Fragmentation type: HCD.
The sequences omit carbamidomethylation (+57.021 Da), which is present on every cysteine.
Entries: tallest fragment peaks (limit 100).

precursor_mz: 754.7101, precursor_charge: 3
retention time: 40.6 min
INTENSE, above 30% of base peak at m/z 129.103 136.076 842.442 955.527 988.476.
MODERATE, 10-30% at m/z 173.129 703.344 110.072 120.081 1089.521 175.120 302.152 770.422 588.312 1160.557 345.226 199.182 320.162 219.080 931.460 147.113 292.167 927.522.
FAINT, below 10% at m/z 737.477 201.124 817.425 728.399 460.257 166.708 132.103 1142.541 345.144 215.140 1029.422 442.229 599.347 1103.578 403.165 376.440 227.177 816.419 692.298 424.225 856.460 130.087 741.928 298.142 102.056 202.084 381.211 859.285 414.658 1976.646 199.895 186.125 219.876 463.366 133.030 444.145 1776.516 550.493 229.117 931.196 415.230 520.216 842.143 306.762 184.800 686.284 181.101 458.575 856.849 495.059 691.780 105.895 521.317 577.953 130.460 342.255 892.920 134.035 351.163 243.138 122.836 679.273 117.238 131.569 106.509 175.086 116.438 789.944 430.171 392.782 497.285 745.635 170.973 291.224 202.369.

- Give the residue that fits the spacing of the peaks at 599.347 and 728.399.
  The match is glutamate (E): gap 129.052, residue mass 129.043.

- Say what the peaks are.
  - 132.103: y1 +I
- 345.226: y3 +GR
- 460.257: y4 +D
- 588.312: y5 +Q
- 703.344: y6 +D
- 816.419: y7 +L
- 931.460: y8 +D
- 988.476: y9 +G
- 1089.521: y10 +T
- 1160.557: y11 +A
- 599.347: b5
- 728.399: b6 +E
- 842.442: b7 +N
- 955.527: b8 +L
- 1142.541: y11-18
- 120.081: b2-17(2+)
- 892.920: b16-18(2+)
- 345.144: int. TEN
- 102.056: Imm-E

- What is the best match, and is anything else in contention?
  VREITENLM[Oxidation]ATGDLDQDGRI
Confidence: 0.99